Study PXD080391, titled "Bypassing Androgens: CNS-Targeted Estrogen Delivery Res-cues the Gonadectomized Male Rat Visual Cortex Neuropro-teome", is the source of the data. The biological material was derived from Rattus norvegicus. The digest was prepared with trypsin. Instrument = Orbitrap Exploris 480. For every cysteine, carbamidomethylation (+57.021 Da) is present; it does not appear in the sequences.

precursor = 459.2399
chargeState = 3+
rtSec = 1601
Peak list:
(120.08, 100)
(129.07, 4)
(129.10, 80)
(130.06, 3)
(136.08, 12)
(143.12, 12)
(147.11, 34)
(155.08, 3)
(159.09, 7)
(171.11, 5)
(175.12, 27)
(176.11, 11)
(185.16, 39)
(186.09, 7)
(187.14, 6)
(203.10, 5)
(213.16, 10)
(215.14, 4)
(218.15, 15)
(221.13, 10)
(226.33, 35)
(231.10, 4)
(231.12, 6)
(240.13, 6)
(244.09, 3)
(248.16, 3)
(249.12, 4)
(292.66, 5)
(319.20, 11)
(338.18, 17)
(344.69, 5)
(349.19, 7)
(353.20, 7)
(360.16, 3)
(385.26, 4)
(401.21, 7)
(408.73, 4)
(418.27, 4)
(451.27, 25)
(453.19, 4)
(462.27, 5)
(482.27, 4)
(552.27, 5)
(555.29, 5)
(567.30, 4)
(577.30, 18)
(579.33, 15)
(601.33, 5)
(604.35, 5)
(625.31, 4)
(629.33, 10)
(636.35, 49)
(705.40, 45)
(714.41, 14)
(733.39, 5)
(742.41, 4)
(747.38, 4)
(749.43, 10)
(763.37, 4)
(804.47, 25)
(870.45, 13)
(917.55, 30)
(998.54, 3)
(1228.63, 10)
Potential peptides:
1. FTEKHEWVTAK, probability 99%
Calculated mass: 1374.6932 Da
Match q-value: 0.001
Neutral mass: 1374.698 Da
Order not fixed by the main ion series: none
Peaks accounted for: 120.08 (Imm-F), 129.10 (y1-H2O), 147.11 (y1), 159.09 (Imm-W), 218.15 (y2), 221.13 (a2), 249.12 (b2), 319.20 (y3), 360.16 (b3-H2O), 418.27 (y4), 453.19 (int(HEW)), 555.29 (y9-H2O²⁺), 604.35 (y5), 625.31 (b5-H2O), 733.39 (y6), 870.45 (y7), 998.54 (y8), 1228.63 (y10)
Probably mixed in: KKNEELGQLYR (3+, m/z 459.92): 175.12 (y1), 338.18 (y2), 451.27 (y3), 579.33 (y4), 629.33 (b5), 636.35 (y5), 742.41 (b6), 749.43 (y6)